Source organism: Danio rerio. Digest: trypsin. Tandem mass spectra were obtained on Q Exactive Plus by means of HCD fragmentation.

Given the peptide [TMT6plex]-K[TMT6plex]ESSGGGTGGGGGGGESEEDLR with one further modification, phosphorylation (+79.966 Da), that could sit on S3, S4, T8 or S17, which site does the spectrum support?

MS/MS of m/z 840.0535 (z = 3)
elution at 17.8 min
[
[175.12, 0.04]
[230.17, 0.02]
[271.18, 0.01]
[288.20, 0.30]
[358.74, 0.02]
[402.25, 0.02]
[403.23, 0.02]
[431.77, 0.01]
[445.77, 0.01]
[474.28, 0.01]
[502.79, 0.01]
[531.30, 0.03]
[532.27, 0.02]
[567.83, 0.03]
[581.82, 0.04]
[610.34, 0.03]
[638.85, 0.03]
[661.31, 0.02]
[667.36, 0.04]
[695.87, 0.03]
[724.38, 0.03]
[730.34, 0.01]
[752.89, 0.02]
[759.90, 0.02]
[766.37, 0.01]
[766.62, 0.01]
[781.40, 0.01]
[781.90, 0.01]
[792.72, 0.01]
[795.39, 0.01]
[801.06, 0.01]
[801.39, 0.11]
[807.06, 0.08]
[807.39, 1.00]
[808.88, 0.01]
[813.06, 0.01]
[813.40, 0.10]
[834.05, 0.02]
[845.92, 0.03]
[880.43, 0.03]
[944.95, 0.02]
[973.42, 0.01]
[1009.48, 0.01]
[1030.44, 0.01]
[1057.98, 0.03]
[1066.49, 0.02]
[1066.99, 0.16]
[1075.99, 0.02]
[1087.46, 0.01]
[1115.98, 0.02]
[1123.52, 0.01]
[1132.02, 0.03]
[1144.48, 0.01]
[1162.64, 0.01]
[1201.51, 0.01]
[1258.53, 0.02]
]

S17 is the modified position, so the peptide reads [TMT6plex]-K[TMT6plex]ESSGGGTGGGGGGGES[Phospho]EEDLR. The ions b8 2+ at 581.82, b11 2+ at 667.36 and b13 2+ at 724.38 fit S17 and not T8. The assignment to S17 agrees with b8 2+ at 581.82, b11 2+ at 667.36 and b13 2+ at 724.38, while the assignment to S4 does not. Take b8 2+ at 581.82, b11 2+ at 667.36 and b13 2+ at 724.38: this evidence fits S17 and not S3.

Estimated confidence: 99%
Fragment annotation:
y1: 175.12
intact tag: 230.17
y2-NH3: 271.18
y2: 288.20
b2 2+: 358.74
b3 2+: 402.25
y3: 403.23
b4 2+: 445.77
b5 2+: 474.28
b6 2+: 502.79
b7 2+: 531.30
y4: 532.27
b8 2+: 581.82
b9 2+: 610.34
b10 2+: 638.85
y5: 661.31
b11 2+: 667.36
b12 2+: 695.87
b13 2+: 724.38
y6-H3PO4: 730.34
b14 2+: 752.89
b15 2+: 781.40
b15 2+ isotope: 781.90
parent-H3PO4 3+: 807.39
parent-H2O 3+: 834.05
b16 2+: 845.92
b17-H3PO4 2+: 880.43
b18-H3PO4 2+: 944.95
y9-H3PO4: 973.42
b19-H3PO4 2+: 1009.48
y10-H3PO4: 1030.44
b20-H3PO4 2+: 1066.99
y11-H3PO4: 1087.46
b20 2+: 1115.98
b21-H3PO4 2+: 1123.52
y12-H3PO4: 1144.48
b8: 1162.64
y13-H3PO4: 1201.51
y14-H3PO4: 1258.53